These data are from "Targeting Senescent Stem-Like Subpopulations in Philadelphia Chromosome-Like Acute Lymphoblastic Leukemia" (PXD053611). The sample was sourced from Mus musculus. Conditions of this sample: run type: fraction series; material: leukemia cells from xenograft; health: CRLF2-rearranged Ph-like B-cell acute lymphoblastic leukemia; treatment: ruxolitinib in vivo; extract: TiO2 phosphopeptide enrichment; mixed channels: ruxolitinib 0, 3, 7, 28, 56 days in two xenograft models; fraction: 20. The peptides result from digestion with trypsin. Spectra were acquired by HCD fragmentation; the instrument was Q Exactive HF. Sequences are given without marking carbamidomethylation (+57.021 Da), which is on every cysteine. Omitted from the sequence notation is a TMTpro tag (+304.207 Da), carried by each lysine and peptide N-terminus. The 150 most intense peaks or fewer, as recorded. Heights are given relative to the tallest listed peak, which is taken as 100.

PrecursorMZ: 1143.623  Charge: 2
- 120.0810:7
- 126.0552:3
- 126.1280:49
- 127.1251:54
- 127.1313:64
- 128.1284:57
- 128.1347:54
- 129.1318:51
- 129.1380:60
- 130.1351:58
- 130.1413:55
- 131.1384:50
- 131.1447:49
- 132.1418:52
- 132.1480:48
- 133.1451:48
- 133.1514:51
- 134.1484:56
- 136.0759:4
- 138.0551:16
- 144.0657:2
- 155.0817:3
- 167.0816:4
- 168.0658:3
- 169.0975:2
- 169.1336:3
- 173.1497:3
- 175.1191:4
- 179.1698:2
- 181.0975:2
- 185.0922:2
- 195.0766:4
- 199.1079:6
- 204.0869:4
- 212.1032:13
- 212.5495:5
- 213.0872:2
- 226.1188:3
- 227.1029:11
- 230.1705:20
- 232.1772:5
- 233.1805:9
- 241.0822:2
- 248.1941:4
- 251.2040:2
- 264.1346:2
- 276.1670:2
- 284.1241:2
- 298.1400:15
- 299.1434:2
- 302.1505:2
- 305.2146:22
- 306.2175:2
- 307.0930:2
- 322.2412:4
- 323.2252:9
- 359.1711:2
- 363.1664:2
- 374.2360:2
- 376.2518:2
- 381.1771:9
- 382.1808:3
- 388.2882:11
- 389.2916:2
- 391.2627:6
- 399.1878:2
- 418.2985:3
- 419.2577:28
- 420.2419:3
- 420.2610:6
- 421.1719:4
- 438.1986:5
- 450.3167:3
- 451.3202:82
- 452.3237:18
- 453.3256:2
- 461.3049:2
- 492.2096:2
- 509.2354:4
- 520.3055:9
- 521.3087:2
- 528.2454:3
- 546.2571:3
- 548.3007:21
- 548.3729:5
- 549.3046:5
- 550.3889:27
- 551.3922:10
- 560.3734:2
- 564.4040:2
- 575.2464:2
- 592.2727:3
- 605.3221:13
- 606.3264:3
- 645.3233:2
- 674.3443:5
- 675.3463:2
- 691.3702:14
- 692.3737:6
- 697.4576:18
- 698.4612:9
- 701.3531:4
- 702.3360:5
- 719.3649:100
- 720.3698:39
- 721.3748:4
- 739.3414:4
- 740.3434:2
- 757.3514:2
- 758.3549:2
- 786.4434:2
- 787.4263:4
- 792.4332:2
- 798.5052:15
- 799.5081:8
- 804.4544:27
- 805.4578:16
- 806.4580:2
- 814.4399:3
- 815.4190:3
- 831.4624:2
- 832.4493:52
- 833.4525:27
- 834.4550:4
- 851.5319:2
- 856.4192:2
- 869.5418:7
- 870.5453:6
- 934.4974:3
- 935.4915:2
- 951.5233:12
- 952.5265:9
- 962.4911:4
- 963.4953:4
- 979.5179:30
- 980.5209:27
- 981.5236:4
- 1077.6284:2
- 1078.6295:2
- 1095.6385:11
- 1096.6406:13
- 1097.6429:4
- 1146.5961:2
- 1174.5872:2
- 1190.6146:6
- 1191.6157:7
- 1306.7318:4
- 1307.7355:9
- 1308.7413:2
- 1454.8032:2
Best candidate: NEGNIFPNPEATFVK selected as M+1
Certainty: 80%
Alternatives: NEGNIFPN[Deamidated]PEATFVK, probability 10%
A deamidated peptide is hard to tell from a heavier isotope of the unmodified one.
Ion assignments, taking the likeliest candidate: 120.08: imm F; 126.13: reporter; 127.13: reporter; 127.13: reporter; 128.13: reporter; 128.13: reporter; 129.13: reporter; 129.14: reporter; 130.14: reporter; 130.14: reporter; 131.14: reporter; 131.14: reporter; 132.14: reporter; 132.15: reporter; 133.15: reporter; 133.15: reporter; 134.15: reporter; 199.11: int(PE-CO); 212.10: int(PN); 227.10: int(PE); 298.14: int(PEA); 299.14: int(PEA) iso1; 305.21: tag ion; 306.22: tag ion iso1; 359.17: int(FPN); 391.26: a1; 399.19: int(PEAT); 419.26: b1; 420.26: b1 iso1; 438.20: int(PNPE); 451.32: y1; 452.32: y1 iso1; 453.33: y1 iso2; 509.24: int(PNPEA); 520.31: a2; 521.31: a2 iso1; 546.26: int(PEATF); 548.30: b2; 549.30: b2 iso1; 550.39: y2; 551.39: y2 iso1; 605.32: b3; 606.33: b3 iso1; 645.32: int(PEATFV); 691.37: a4; 692.37: a4 iso1; 697.46: y3; 698.46: y3 iso1; 701.35: b4-H2O; 702.34: b4-NH3; 719.36: b4; 720.37: b4 iso1; 721.37: b4 iso2; 798.51: y4; 799.51: y4 iso1; 804.45: a5; 805.46: a5 iso1; 806.46: a5 iso2; 814.44: b5-H2O; 815.42: b5-NH3; 832.45: b5; 833.45: b5 iso1; 834.46: b5 iso2; 851.53: y5-H2O; 869.54: y5; 870.55: y5 iso1; 951.52: a6; 952.53: a6 iso1; 962.49: b6-NH3; 963.50: b6-NH3 iso1; 979.52: b6; 980.52: b6 iso1; 981.52: b6 iso2; 1077.63: y7-H2O; 1078.63: y7-H2O iso1; 1095.64: y7; 1096.64: y7 iso1; 1097.64: y7 iso2; 1190.61: b8; 1191.62: b8 iso1; 1306.73: y9; 1307.74: y9 iso1; 1308.74: y9 iso2